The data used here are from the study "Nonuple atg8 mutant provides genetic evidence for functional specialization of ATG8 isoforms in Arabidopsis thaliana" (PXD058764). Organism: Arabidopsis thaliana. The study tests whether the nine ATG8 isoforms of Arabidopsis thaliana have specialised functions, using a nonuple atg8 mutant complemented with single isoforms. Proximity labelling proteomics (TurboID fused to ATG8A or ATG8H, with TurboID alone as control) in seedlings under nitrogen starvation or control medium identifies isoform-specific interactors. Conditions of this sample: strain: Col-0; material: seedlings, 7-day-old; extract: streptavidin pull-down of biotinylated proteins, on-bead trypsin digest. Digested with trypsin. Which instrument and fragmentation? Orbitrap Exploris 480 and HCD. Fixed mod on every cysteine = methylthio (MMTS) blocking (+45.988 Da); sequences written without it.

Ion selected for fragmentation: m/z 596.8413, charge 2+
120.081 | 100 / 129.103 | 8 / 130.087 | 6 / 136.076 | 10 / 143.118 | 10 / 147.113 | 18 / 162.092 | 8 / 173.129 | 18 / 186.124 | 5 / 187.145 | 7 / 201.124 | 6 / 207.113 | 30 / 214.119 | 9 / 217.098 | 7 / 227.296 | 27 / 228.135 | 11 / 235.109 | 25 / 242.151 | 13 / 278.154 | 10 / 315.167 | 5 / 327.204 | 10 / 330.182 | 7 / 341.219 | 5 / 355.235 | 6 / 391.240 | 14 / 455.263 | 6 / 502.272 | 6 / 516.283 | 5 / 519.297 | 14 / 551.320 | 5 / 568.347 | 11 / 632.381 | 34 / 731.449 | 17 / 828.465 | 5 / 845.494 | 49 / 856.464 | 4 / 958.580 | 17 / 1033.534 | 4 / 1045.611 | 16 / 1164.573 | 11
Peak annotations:
* 147.113 = y1
* 278.154 = y2
* 391.240 = y3
* 519.297 = y4
* 632.381 = y5
* 731.449 = y6
* 845.494 = y7
* 958.580 = y8
* 1045.611 = y9
* 235.109 = b2
* 129.103 = y1-H2O
* 130.087 = y1-NH3
* 502.272 = y4-NH3
* 828.465 = y7-NH3
* 217.098 = b2-H2O
* 330.182 = b3-H2O
* 207.113 = a2
* 173.129 = internal-SI-CO
* 186.124 = internal-NV-CO
* 201.124 = internal-SI
* 214.119 = internal-NV
* 228.135 = internal-IN
* 242.151 = internal-LQ
* 315.167 = internal-SIN
* 327.204 = internal-INV
* 341.219 = internal-VLQ
* 355.235 = internal-LQL
* 455.263 = internal-NVLQ
* 120.081 = imm(F)
Hits: {"FSINVLQLMK": 0.99}
Mods: none; Elemental formula: C55H93N13O14S; Precursor error: -0.4 ppm; Explained intensity: 82%; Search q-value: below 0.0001; Neutral mass: 1191.668 Da